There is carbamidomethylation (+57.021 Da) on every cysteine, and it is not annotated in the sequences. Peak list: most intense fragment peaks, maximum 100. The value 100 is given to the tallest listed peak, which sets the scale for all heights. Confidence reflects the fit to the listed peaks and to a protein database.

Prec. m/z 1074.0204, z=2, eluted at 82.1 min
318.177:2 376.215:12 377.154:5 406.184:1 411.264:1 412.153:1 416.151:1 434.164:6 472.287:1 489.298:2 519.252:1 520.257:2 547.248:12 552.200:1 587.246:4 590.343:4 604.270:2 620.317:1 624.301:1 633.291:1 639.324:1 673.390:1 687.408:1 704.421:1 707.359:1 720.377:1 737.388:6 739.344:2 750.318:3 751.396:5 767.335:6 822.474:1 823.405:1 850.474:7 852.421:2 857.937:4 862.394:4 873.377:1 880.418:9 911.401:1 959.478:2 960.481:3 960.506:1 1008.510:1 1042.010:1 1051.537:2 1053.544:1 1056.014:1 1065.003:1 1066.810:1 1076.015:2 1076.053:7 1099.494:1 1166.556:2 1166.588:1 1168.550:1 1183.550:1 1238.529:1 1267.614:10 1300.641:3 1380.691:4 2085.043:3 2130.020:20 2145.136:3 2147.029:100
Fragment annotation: 318.177 = int(FGL), 376.215 = y4, 416.151 = b4-H2O, 434.164 = b4, 489.298 = y5, 519.252 = a5, 547.248 = b5, 587.246 = b6-NH3, 590.343 = y6, 604.270 = b6, 737.388 = y7, 750.318 = b7-NH3, 767.335 = b7, 850.474 = y8, 852.421 = a8, 862.394 = b8-H2O, 880.418 = b8, 959.478 = y18++, 1042.010 = precursor-CH4SO++, 1051.537 = y10, 1065.003 = precursor-H2O++, 1166.588 = y11, 1267.614 = y12, 1380.691 = y13, 2147.029 = precursor
Proposed peptide: NDFGLGYITDNSLM[+15.9949]TIGATK [99%]
Modified residues: oxidation on M14; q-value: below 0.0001

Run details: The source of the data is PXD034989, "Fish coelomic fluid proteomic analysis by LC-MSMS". Peptides were generated by digestion with trypsin. Instrument for these spectra: timsTOF Pro.